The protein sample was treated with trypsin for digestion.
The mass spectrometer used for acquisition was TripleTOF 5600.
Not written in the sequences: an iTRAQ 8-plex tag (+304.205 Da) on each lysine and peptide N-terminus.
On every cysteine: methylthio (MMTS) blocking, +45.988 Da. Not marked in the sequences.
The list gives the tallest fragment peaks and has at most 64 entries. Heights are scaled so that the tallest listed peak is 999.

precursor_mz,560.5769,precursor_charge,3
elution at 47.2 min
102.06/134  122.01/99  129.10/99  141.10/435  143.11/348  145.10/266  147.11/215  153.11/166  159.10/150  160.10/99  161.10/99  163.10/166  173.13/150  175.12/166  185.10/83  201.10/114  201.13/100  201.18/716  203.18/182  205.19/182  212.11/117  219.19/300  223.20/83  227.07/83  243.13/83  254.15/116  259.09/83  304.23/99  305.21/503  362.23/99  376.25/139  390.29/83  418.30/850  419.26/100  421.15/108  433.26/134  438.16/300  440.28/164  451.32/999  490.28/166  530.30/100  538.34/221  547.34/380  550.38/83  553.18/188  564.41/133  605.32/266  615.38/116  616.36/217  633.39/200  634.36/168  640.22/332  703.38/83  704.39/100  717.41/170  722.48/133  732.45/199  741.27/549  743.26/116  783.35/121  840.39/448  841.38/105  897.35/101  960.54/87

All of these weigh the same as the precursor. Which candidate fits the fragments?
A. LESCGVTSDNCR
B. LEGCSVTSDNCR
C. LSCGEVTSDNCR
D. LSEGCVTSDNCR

Candidate A. Counting the matched b and y ions gives 10 for A, 8 for B, 7 for C and 8 for D.

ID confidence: 0.99
Fragment annotation:
175.12  y1+
438.16  y3+
553.18  y4+
640.22  y5+
741.27  y6+
897.35  y8+
418.30  b1+
547.34  b2+
634.36  b3+
840.39  b5+
616.36  b3-H2O+
305.21  cleaved tag